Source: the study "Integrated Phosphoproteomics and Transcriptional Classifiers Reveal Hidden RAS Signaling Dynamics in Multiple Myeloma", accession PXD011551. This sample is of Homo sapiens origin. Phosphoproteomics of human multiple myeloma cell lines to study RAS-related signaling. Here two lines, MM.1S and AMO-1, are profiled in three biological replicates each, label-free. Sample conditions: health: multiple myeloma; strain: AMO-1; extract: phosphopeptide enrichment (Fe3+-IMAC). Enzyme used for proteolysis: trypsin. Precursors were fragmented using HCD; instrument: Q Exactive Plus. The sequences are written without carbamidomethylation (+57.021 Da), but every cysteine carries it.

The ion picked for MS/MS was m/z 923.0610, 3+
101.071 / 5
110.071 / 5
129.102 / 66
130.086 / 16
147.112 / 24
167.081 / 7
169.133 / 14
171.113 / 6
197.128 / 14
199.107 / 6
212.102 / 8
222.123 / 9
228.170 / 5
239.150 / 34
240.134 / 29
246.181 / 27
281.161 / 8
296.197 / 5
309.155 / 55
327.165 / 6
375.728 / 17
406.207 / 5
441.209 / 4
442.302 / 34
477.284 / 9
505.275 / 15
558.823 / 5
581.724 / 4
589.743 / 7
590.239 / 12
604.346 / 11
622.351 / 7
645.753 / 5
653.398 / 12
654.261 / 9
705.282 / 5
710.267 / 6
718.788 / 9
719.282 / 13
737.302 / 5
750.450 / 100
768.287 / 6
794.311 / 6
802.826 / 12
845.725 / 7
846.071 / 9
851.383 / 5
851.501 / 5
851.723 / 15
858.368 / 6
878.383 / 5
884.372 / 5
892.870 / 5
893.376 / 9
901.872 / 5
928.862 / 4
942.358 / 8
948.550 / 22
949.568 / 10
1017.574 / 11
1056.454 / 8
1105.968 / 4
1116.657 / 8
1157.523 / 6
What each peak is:
m/z 750.450: y7
m/z 129.102: y1-H2O
m/z 309.155: int. PPN
m/z 239.150: b2-H2O
m/z 442.302: y4
m/z 240.134: b2-NH3
m/z 246.181: y2
m/z 147.112: y1
m/z 948.550: y9
m/z 375.728: y7++
m/z 130.086: y1-NH3
m/z 505.275: int. PPNPV
m/z 169.133: int. PV-CO
m/z 197.128: int. PV
m/z 653.398: y6
m/z 604.346: int. PPNPVV
m/z 1017.574: y10-H3PO4
m/z 212.102: int. PN
m/z 171.113: int. PT-CO
m/z 199.107: int. PT
m/z 327.165: b3-NH3
m/z 110.071: Imm-H
m/z 228.170: y2-H2O
m/z 101.071: a1
m/z 296.197: int. PVV
m/z 851.501: y8
m/z 558.823: y11-H3PO4++
m/z 406.207: int. PPNP
m/z 441.209: b4-NH3
Proposed peptides:
1. QKSNSQSDS[Phospho]HDEEVS[Phospho]PTPPNPVVK via the M+1 peak (confidence 45%)
2. QKSNS[Phospho]QSDSHDEEVS[Phospho]PTPPNPVVK via the M+1 peak (confidence 20%)
3. QKSNSQS[Phospho]DSHDEEVS[Phospho]PTPPNPVVK via the M+1 peak (confidence 15%)
The fragments leave the site open.
Species: Homo sapiens
Neutral mass: 2766.161 Da (M+1 peak)